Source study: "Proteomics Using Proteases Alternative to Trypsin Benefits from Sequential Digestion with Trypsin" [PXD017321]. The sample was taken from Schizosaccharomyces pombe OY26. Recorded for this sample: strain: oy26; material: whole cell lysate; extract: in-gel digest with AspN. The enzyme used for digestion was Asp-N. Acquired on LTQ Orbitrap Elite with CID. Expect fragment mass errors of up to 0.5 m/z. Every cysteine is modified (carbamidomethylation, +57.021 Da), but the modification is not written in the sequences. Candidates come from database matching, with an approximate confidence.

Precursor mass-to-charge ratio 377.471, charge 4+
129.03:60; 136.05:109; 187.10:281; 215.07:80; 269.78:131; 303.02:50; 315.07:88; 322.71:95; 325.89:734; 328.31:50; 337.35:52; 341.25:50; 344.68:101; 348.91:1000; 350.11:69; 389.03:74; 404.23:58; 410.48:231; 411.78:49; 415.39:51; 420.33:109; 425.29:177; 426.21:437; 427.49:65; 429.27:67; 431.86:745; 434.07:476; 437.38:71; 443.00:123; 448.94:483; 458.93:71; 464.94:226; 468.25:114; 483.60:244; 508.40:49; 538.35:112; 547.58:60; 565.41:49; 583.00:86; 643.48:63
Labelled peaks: 136.05 is imm. Y | 187.10 is a2 | 215.07 is b2 | 315.07 is a3 | 322.71 is y8^3 | 325.89 is y5^2 | 420.33 is b8-18^2 | 429.27 is b8^2 | 431.86 is y11^3 | 434.07 is y7^2 | 464.94 is y12^3 | 483.60 is y8^2 | 538.35 is y9-18^2 | 547.58 is y9^2 | 583.00 is y10^2
Call: DVKAKVSEIRKAY
Chance of being right: 99%
Elemental formula: C67H115N19O20 | Monoisotopic mass: 1505.8566 Da | Protein match: Uncharacterized calcium-binding protein C800.10c (SPBC800.10c, Q9HGL2) | Residues: 535-547 | Measured neutral mass: 1505.855 Da | Order taken from the database: S7-E8, I9-Y13